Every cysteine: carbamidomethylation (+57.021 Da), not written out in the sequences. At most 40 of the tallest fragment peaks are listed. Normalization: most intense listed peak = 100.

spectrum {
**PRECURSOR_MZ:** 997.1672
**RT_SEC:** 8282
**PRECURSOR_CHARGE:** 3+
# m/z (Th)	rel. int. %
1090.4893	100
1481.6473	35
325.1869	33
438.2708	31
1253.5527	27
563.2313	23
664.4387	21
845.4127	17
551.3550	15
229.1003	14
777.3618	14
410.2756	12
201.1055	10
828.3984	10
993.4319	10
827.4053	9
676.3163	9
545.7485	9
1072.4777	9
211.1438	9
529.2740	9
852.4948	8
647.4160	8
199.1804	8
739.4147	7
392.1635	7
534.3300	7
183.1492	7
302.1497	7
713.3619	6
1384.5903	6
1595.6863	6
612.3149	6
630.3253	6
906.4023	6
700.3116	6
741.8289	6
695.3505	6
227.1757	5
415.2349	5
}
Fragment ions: 563.2313 is y_5; 676.3163 is y_6 +I; 777.3618 is y_7 +T; 906.4023 is y_8 +E; 993.4319 is y_9 +S; 1090.4893 is y_10 +P; 545.7485 is y_10 2+; 1253.5527 is y_11 +Y; 1384.5903 is y_12 +M; 1481.6473 is y_13 +P; 1595.6863 is y_14 +N; 227.1757 is b_2 +LL; 551.3550 is b_5 +PLN; 664.4387 is b_6 +I; 1072.4777 is y_10-H2O; 534.3300 is b_5-NH3; 647.4160 is b_6-NH3; 199.1804 is a_2; 183.1492 is internal LP-CO; 201.1055 is internal PM-CO; 211.1438 is internal LP; 229.1003 is internal PM; 302.1497 is internal PGF; 325.1869 is internal PLN; 392.1635 is internal PMY; 415.2349 is internal IPGF; 438.2708 is internal LPLN; 529.2740 is internal PGFIN; 630.3253 is internal PGFINT
Top candidate: LLPLNIPGFINTTNPMYPSETIGDEDK
Conf.: 99%
Mods: none
Chemical formula: C134H209N31O44S
Precursor error: +0.2 ppm
Bond coverage: 13 of 26
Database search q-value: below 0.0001
Protein match: Prepilin-type cleavage/methylation domain-containing protein (B9G79_05670, A0A1Z3N6H4)
Position in protein: 216-242
Organism: Bdellovibrio bacteriovorus
Observed mass: 2988.480 Da

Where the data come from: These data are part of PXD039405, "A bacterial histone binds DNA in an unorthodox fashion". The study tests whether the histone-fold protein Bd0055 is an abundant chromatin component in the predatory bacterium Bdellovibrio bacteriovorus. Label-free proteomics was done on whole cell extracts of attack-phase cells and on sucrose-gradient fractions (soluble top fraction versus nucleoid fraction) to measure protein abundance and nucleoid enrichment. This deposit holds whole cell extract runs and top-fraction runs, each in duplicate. The protease here was trypsin. Fragmentation was carried out by HCD.